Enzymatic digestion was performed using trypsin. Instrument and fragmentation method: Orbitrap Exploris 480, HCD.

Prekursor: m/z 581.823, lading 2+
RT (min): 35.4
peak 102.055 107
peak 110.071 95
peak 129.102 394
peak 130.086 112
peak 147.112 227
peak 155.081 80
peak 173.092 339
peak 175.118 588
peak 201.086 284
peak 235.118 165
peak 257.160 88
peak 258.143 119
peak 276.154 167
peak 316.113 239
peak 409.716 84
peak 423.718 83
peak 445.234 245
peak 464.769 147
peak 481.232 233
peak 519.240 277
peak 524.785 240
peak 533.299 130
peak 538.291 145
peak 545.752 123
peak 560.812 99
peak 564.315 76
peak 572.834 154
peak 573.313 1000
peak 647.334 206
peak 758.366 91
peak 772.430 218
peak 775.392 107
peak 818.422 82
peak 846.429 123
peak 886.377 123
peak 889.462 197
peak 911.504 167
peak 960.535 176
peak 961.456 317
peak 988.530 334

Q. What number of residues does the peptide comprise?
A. Its length is 10 residues.

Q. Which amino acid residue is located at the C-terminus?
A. Residue: arginine (R).

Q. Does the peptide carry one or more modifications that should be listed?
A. None.

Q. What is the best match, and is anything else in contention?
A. PHRENLAAVR [firm]

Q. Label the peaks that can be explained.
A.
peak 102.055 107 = imm. E
peak 110.071 95 = imm. H
peak 129.102 394 = n/a
peak 130.086 112 = n/a
peak 147.112 227 = n/a
peak 155.081 80 = n/a
peak 173.092 339 = n/a
peak 175.118 588 = y1
peak 201.086 284 = n/a
peak 235.118 165 = b2
peak 257.160 88 = y2-NH3
peak 258.143 119 = n/a
peak 276.154 167 = n/a
peak 316.113 239 = n/a
peak 409.716 84 = b7(2+)
peak 423.718 83 = n/a
peak 445.234 245 = b8(2+)
peak 464.769 147 = y8(2+)
peak 481.232 233 = n/a
peak 519.240 277 = n/a
peak 524.785 240 = y9-NH3(2+)
peak 533.299 130 = y9(2+)
peak 538.291 145 = n/a
peak 545.752 123 = n/a
peak 560.812 99 = n/a
peak 564.315 76 = n/a
peak 572.834 154 = n/a
peak 573.313 1000 = prec-NH3(2+)
peak 647.334 206 = n/a
peak 758.366 91 = n/a
peak 772.430 218 = y7
peak 775.392 107 = n/a
peak 818.422 82 = b7
peak 846.429 123 = n/a
peak 886.377 123 = n/a
peak 889.462 197 = b8
peak 911.504 167 = y8-NH3
peak 960.535 176 = a9
peak 961.456 317 = n/a
peak 988.530 334 = b9

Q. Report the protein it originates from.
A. glutamate formimidoyltransferase (BILFYP9_00562, A0A6N2RC59, Bacteroides intestinalis), residues 133 to 142; it is shared, with other genes numbering 2.

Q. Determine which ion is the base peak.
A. Ion: prec-NH3(2+). m/z: 573.313. Corresponds to the whole peptide after loss of ammonia.

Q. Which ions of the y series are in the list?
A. y1, y7, y8 and y9.